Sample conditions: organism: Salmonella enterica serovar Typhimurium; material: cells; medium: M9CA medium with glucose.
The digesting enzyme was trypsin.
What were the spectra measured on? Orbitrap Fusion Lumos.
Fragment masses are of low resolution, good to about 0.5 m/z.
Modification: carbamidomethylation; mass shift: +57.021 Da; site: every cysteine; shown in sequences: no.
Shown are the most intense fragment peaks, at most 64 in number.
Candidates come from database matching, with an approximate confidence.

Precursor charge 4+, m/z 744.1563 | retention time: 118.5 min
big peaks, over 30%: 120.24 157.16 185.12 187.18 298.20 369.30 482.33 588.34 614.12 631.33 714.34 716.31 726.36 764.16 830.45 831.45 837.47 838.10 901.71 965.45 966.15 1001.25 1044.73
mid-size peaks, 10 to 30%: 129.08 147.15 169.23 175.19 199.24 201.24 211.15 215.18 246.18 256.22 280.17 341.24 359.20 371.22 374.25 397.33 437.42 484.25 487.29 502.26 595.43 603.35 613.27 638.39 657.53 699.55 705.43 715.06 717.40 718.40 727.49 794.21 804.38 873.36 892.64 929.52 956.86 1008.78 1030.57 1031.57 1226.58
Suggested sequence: LALAILSGM[+15.9949]SAQQFVNAVEREELGALVK
Confidence: very high, 99%
Alternatives: none
Mods: oxidation on M9
Elemental formula: C131H221N35O41S
Precursor error: -1.5 ppm
Backbone bonds with an ion: 16 of 27
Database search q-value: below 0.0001
Precursor neutral mass: 2972.596 Da
Fragment assignments:
901.71  y16(2+)
369.30  b4
764.16  y14(2+)
298.20  b3
185.12  b2
837.47  y15(2+)
482.33  b5
120.24  Imm-F
1044.73  y19(2+)
157.16  a2
965.45  y17(2+)
1001.25  y18(2+)
359.20  y3
595.43  b6
341.24  y3-H2O or a4
280.17  b3-H2O
147.15  y1
129.08  y1-H2O
657.53  y12(2+)
487.29  y5
246.18  y2